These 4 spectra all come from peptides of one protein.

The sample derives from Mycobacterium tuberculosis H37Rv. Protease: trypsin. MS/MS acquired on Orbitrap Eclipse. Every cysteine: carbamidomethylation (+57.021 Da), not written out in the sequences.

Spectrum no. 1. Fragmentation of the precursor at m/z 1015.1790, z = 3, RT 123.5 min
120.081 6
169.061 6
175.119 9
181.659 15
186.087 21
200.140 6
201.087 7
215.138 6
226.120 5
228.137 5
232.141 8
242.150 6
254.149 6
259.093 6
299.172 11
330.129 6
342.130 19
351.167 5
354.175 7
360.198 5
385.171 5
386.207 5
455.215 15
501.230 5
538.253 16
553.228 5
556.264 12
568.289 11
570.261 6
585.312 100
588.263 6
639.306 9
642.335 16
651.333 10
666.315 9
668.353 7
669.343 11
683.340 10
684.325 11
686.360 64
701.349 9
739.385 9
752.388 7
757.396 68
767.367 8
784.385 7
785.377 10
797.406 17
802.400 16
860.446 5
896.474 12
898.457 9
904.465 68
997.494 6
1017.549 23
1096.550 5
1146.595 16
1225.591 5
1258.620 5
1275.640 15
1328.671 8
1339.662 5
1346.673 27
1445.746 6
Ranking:
1. ANLSDSITPDELTLQVAEELFATPQQGR - firm
Assignments: immonium F = 120.081, b(2)-17 = 169.061, y(1) = 175.119, b(2) = 186.087, internal NL-28 = 200.140, internal AE = 201.087, internal IT = 215.138, internal PQ = 226.120, internal NL = 228.137, y(2) = 232.141, internal LQ = 242.150, internal EE = 259.093, b(3) = 299.172, internal AEE = 330.129, internal PDE = 342.130, internal PQQ = 354.175, y(3) = 360.198, b(4) = 386.207, internal PDEL = 455.215, b(5) = 501.230, internal PDELT = 556.264, y(5)-17 = 568.289, y(5) = 585.312, b(6) = 588.263, y(6)-18 = 668.353, internal PDELTL = 669.343, b(7)-18 = 683.340, b(7)-17 = 684.325, y(6) = 686.360, b(7) = 701.349, y(7)-18 = 739.385, y(7) = 757.396, b(8)-18 = 784.385, b(8)-17 = 785.377, b(8) = 802.400, y(8) = 904.465, y(9) = 1017.549, y(10) = 1146.595, y(11)-17 = 1258.620, y(11) = 1275.640, y(12)-18 = 1328.671, y(12) = 1346.673, y(13) = 1445.746

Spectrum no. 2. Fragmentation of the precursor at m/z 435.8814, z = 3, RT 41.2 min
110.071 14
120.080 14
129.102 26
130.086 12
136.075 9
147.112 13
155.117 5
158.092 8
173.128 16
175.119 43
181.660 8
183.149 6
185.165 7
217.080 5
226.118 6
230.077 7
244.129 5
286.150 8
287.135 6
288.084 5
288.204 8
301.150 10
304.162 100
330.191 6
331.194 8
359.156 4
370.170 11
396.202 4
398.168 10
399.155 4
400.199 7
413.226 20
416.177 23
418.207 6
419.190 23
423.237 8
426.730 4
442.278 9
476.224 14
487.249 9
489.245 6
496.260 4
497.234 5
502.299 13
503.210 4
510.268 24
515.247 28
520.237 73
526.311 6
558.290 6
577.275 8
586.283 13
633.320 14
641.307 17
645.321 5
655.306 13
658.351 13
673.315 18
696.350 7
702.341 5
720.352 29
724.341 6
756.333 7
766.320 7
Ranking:
1. KGDDVASITDER - firm
Assignments: y(1)-17 = 158.092, y(1) = 175.119, internal TD = 217.080, y(2)-18 = 286.150, y(2)-17 = 287.135, internal GDD = 288.084, b(3) = 301.150, y(2) = 304.162, y(7)^2+ = 396.202, b(4)-18 = 398.168, b(4)-17 = 399.155, b(4) = 416.177, y(3) = 419.190, a(5) = 487.249, b(5)-18 = 497.234, y(4)-17 = 503.210, b(5) = 515.247, y(4) = 520.237, a(6) = 558.290, b(6) = 586.283, y(5) = 633.320, a(7) = 645.321, b(7)-18 = 655.306, b(7) = 673.315, y(6)-18 = 702.341, y(6) = 720.352
Likely also present: NDMSFTR (2+, m/z 435.69): b(2) = 230.077, y(3) = 423.237, y(4) = 510.268, y(5) = 641.307, y(6) = 756.333

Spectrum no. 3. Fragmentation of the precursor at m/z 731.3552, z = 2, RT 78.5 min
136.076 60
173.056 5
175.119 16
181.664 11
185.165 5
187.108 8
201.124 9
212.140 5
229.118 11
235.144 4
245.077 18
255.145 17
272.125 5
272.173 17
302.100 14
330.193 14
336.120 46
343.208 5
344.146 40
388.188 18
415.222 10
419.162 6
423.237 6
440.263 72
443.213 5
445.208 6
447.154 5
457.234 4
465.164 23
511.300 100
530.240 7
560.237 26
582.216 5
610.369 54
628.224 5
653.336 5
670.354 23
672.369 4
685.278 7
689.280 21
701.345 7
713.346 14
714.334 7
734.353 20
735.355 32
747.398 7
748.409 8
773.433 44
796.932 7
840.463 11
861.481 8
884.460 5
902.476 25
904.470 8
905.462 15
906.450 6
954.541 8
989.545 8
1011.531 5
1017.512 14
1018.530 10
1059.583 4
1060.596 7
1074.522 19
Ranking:
1. [Gln->pyro-Glu]-QLYGDEYVAPAPR - firm
Assignments: immonium Y = 136.076, internal GD = 173.056, y(1) = 175.119, internal DE = 245.077, y(2)-17 = 255.145, y(2) = 272.173, internal GDE = 302.100, internal YGD = 336.120, y(3) = 343.208, b(3) = 388.188, y(4)-17 = 423.237, y(4) = 440.263, b(4) = 445.208, internal YGDE = 465.164, y(5) = 511.300, b(5) = 560.237, y(6) = 610.369, b(6) = 689.280, y(7) = 773.433, y(8)-18 = 884.460, y(8) = 902.476, y(9) = 1017.512, y(10) = 1074.522

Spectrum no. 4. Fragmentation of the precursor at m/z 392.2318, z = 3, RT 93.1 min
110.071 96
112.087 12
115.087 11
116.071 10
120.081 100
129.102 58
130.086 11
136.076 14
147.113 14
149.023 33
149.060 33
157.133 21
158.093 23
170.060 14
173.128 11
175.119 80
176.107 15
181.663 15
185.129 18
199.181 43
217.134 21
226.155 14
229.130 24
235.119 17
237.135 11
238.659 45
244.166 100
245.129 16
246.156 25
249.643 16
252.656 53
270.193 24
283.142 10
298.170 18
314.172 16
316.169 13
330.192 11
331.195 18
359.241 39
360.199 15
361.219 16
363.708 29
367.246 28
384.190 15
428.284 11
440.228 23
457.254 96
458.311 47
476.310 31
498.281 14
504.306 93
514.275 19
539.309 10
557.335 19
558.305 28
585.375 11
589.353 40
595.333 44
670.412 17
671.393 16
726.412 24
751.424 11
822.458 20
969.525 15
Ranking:
1. RLPHLTPGQR - firm
Assignments: immonium H = 110.071, immonium R-17 = 112.087, y(1)-17 = 158.093, y(1) = 175.119, y(4)^2+ = 229.130, b(4)^2+ = 252.656, b(2) = 270.193, internal PGQ = 283.142, y(3) = 360.199, b(3) = 367.246, internal TPGQ = 384.190, y(4)-17 = 440.228, y(4) = 457.254, a(4) = 476.310, b(4) = 504.306, y(5) = 558.305

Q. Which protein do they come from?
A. DNA topoisomerase 1 (topA, P9WG49).

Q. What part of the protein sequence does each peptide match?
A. QLYGDEYVAPAPR (364-376), RLPHLTPGQR (489-498), ANLSDSITPDELTLQVAEELFATPQQGR (682-709), KGDDVASITDER (889-900).

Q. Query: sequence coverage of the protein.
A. That is 63 of 934 residues, so 7%.